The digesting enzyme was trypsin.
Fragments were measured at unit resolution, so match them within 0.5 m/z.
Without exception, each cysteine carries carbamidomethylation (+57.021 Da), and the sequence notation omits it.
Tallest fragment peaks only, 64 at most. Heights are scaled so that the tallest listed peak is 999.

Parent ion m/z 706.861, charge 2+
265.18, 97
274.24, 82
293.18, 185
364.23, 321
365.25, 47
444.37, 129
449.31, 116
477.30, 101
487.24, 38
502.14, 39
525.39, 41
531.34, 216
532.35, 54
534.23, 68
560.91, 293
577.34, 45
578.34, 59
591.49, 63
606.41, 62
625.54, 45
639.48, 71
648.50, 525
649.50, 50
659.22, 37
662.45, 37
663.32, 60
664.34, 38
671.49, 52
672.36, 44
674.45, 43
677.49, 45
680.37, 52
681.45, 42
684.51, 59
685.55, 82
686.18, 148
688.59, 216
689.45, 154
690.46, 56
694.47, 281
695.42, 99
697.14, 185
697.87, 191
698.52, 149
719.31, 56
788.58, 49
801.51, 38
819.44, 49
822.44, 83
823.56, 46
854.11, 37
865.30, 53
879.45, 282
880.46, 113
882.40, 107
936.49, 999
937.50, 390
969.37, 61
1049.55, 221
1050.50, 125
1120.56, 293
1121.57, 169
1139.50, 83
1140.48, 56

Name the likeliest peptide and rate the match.
YEALGGQYSGLRV (very strong, 99%)

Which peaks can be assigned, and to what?
265.18 [a2], 274.24 [y2], 293.18 [b2], 364.23 [b3], 365.25 [b3 13C], 444.37 [y4], 449.31 [a4], 477.30 [b4], 525.39 [y10^2], 531.34 [y5], 532.35 [y5 13C], 534.23 [b5], 560.91 [y11^2], 591.49 [b6], 625.54 [y12^2], 648.50 [b12^2], 677.49 [y6-17], 694.47 [y6], 695.42 [y6 13C], 697.87 [precursor-18^2], 719.31 [b7], 822.44 [y7], 823.56 [y7 13C], 865.30 [b8-17], 879.45 [y8], 880.46 [y8 13C], 882.40 [b8], 936.49 [y9], 937.50 [y9 13C], 969.37 [b9], 1049.55 [y10], 1050.50 [y10 13C], 1120.56 [y11], 1139.50 [b11], 1140.48 [b11 13C]

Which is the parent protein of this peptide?
Tetraspanin (A0A8W8I208), residues 242 to 254; the same sequence is also encoded elsewhere (other genes: 2).